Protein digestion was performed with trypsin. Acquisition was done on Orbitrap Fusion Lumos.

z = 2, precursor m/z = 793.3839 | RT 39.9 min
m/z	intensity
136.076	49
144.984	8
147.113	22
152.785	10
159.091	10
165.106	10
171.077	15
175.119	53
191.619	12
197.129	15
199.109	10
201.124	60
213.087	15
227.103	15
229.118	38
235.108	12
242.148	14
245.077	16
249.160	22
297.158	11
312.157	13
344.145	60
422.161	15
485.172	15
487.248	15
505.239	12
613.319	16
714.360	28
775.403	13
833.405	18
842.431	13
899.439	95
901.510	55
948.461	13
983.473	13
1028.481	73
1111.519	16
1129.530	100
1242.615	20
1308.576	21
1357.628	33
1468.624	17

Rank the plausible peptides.
VEDLTEGQTYQFR (99%)

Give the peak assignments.
175.119 -> y1; 613.319 -> y4; 714.360 -> y5; 899.439 -> y7; 1028.481 -> y8; 1129.530 -> y9; 1242.615 -> y10; 1357.628 -> y11; 229.118 -> b2; 344.145 -> b3; 1111.519 -> y9-H2O; 201.124 -> a2; 245.077 -> internal ED; 136.076 -> imm. Y

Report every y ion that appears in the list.
y1, y4, y5, y7, y8, y9, y10 and y11.

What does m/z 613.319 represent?
For m/z 613.319, the assignment is y4: the last 4 residues (YQFR), charge 1+.